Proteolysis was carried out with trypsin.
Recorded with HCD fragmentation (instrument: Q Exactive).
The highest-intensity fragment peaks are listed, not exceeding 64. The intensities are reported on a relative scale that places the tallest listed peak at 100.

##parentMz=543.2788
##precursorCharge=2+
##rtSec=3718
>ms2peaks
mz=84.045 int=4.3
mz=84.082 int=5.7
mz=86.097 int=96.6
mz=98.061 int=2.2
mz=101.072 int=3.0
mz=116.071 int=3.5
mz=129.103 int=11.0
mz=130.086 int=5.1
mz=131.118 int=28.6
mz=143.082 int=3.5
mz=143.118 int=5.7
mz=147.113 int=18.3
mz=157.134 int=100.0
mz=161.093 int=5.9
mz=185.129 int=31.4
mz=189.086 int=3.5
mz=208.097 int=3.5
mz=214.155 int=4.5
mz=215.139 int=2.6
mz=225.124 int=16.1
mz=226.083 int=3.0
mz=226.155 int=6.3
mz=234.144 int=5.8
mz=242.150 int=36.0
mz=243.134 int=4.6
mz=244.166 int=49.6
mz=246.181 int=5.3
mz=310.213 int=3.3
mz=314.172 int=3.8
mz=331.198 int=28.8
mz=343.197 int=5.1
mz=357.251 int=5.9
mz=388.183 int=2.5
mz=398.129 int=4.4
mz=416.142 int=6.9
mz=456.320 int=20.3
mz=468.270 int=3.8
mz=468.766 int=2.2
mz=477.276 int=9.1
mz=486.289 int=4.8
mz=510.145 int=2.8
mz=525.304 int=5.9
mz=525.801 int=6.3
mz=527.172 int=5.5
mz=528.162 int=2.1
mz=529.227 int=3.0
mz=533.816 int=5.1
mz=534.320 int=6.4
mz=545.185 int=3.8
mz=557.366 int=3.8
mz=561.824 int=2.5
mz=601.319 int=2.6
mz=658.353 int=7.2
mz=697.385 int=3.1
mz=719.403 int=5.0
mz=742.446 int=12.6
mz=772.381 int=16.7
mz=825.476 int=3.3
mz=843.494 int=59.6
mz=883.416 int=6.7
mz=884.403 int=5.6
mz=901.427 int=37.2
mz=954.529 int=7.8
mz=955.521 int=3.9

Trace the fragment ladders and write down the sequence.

The precursor's neutral mass is 1084.543 Da, given m/z 543.2788 and charge 2+.

For the y series, read from the C-terminus and start from water plus a proton (19.018):
y1 147.113: +128.095 = K
y2 244.166: +97.053 = P
y3 357.251: +113.085 = L/I
y4 486.289: +129.038 = E
y5 601.319: +115.030 = D
y7 772.381: +171.062 = possibly G + N
y8 901.427: +129.046 = E
Interval from the last y ion to the full peptide (MH+): 184.12 = possibly A + L/I

The b series goes from the N-terminus, and its starting value is a proton (1.007):
b2 185.129: +184.122 = possibly A + L/I
b3 314.172: +129.043 = E

Partial sequence: {184.122}E{171.062}DELPK. L stands for leucine or isoleucine, which have the same mass.

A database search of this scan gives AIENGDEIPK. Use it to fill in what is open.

184.122: AI, 184.121 by calculation
171.062: NG, 171.064 by calculation
The peptide's calculated mass is 1084.540 Da.

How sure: high
Identified fragments:
- a2, 157.13
- L/I immonium, 86.10
- y2, 244.17
- y8, 901.43
- b2, 185.13
- y1, 147.11
- y7, 772.38
- IE-18 internal, 225.12
- y1-18, 129.10
- ENGD internal, 416.14
- y8-18, 883.42
- y2-18, 226.16
- y3, 357.25
- K-17 immonium, 84.08
- y8-17, 884.40
- y1-17, 130.09
- y4, 486.29
- IE internal, 243.13
- E-18 immonium, 84.05
- b3, 314.17
- y5, 601.32
- IE-28 internal, 215.14
Probable second peptide in the scan: LQTGQTPIVK (2+), giving b2 242.15, y2 246.18, b3 343.20, y4 456.32, y5 557.37, y7 742.45, y8 843.49